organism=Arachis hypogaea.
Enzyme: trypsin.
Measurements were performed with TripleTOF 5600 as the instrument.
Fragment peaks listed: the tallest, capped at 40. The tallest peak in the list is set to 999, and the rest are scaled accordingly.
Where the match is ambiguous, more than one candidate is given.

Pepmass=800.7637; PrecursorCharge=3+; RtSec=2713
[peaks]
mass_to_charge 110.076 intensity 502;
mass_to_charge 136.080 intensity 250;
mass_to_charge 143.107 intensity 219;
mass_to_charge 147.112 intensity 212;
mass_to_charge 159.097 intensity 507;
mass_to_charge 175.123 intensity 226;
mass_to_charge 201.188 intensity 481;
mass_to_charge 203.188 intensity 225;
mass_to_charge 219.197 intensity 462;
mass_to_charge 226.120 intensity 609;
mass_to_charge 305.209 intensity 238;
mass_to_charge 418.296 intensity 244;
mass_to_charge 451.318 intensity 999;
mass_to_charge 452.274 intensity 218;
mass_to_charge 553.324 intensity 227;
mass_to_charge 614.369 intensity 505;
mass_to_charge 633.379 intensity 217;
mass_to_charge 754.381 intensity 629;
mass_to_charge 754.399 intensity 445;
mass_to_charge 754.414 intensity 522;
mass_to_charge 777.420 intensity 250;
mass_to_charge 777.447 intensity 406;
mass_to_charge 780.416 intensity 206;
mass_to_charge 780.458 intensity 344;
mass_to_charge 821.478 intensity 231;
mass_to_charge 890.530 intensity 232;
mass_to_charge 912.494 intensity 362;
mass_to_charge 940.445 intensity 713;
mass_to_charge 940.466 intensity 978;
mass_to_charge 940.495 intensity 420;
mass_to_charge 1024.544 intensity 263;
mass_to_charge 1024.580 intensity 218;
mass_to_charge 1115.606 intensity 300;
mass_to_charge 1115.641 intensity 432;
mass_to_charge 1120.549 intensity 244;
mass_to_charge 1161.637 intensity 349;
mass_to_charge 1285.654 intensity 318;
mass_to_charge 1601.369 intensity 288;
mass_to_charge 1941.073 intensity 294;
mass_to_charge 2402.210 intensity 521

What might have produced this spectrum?
[iTRAQ8plex]-TFSNWPTFPQLYYK[iTRAQ8plex], probability 0.99

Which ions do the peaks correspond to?
451.318 [y1], 553.324 [b2], 754.399 [b4], 777.447 [y3], 890.530 [y4], 912.494 [a5], 940.495 [b5], 1115.641 [y6], 1285.654 [b8]

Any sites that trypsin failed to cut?
None were missed.

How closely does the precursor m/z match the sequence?
The error is -3.4 ppm, given a calculated m/z of 800.7665.

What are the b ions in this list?
b2, b4, b5 and b8.